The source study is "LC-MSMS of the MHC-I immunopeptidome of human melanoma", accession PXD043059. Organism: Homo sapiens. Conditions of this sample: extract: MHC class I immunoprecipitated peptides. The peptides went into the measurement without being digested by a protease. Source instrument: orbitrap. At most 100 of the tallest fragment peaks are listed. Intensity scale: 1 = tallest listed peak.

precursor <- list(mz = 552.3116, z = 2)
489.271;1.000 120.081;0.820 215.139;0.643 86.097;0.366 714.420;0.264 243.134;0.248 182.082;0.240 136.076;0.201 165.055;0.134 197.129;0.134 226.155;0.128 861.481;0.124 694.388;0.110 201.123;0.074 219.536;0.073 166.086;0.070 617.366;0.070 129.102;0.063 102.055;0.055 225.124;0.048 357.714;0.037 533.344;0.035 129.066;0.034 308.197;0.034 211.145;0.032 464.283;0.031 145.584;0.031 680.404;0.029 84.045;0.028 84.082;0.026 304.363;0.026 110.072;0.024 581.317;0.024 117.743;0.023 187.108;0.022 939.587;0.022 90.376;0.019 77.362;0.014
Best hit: EIFPKPPLY
Estimated probability: 99%
PTMs: none
Backbone bonds with an ion: 5 of 8
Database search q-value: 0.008
Species: Homo sapiens
Assignments: [(182.082, "y1"), (489.271, "y4"), (617.366, "y5"), (714.420, "y6"), (357.714, "y6^2"), (861.481, "y7"), (243.134, "b2"), (225.124, "b2-H2O"), (694.388, "b6-H2O"), (102.055, "a1"), (215.139, "a2"), (211.145, "internal PL"), (226.155, "internal PK"), (308.197, "internal PPL"), (533.344, "internal PKPPL"), (84.045, "Imm-E-H2O"), (84.082, "Imm-K-NH3"), (86.097, "Imm-L/I"), (120.081, "Imm-F"), (136.076, "Imm-Y")]